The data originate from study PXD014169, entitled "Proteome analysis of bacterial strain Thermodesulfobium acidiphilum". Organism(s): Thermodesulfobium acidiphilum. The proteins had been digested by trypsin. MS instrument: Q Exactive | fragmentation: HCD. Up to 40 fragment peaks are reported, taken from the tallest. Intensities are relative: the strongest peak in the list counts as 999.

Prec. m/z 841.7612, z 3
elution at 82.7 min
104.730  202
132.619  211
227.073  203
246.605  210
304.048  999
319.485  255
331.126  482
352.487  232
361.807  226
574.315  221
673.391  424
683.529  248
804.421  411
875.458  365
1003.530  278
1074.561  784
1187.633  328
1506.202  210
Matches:
1. TNDIAGDGTTTATVLAQAM(ox)VQEGLK selected as M+2 0.60
Precursor neutral mass: 2522.262 Da (M+2 peak)
Identified fragments:
331.126	b3
574.315	y5
673.391	y6